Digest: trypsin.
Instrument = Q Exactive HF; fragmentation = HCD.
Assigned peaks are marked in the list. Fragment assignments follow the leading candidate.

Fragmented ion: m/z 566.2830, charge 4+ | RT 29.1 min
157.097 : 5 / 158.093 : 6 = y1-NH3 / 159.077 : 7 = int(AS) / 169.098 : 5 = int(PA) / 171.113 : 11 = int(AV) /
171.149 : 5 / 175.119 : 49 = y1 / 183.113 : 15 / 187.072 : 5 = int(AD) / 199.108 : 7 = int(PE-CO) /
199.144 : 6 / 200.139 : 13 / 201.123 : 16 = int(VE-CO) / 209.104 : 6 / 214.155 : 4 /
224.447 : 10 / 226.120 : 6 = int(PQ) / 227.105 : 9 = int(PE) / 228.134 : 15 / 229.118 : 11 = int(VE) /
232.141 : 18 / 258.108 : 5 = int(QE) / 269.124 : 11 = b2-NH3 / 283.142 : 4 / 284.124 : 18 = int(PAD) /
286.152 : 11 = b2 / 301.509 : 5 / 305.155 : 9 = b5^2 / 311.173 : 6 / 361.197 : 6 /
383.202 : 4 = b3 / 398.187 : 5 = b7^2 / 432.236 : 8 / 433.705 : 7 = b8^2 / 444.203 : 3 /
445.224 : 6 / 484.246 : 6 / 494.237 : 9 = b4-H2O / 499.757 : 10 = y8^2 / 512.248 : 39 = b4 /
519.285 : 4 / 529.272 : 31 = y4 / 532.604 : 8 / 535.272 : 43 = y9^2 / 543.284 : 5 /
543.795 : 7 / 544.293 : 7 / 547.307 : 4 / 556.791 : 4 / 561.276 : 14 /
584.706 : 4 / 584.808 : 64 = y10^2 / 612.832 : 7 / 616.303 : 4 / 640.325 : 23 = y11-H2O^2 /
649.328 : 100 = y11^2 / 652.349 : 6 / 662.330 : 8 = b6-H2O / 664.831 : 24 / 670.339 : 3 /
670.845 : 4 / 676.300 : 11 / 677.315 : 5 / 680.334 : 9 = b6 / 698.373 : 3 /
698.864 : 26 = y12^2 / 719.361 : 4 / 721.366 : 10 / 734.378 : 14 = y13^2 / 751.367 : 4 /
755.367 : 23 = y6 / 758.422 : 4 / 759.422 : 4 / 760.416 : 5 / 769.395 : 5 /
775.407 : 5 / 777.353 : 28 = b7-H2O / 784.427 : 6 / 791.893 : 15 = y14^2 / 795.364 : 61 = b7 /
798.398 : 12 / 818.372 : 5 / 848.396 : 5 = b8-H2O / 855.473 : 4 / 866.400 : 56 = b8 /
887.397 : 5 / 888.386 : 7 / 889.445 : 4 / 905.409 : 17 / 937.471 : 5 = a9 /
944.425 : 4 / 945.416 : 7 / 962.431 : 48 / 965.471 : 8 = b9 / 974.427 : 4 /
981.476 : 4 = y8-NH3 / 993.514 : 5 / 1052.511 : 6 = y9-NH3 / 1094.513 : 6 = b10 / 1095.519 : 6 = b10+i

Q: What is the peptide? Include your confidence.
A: ERPEPADAVEVASRPEPQER, 99%

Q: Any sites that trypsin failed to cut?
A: Count: 0.

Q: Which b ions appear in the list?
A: b2, b3, b4, b5, b6, b7, b8, b9 and b10.

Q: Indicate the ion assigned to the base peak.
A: The peak at m/z 649.328 comes from y11^2, that is, the last 11 residues (EVASRPEPQER), charge 2+.